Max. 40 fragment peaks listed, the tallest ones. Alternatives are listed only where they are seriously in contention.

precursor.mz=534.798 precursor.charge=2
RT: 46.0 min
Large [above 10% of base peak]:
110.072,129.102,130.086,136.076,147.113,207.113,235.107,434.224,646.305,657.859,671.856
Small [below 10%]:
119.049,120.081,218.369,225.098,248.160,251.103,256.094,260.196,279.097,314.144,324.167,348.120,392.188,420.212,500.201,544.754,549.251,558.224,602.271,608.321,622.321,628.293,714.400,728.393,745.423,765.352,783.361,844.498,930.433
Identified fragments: y1 = 147.11 | y1-H2O = 129.10 | y1-NH3 = 130.09 | H immonium = 110.07 | b2 = 225.10 | y7-NH3 = 728.39 | y8 = 844.50 | b3 = 324.17 | y7 = 745.42
Interpretation: SHVSCPLVVK, probability 0.40
Observed mass: 1067.581 Da

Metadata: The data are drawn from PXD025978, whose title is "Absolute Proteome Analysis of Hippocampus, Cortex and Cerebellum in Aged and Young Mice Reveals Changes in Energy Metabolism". Sample source (organism): Mus musculus. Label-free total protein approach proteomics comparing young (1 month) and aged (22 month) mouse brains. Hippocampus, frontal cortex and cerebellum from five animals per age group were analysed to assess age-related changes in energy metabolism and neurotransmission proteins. Experimental condition: strain: C57BL/10J; extract: SDS lysate, MED FASP LysC and trypsin digest. The peptides come from proteins digested with trypsin. Setup: Q Exactive HF, HCD.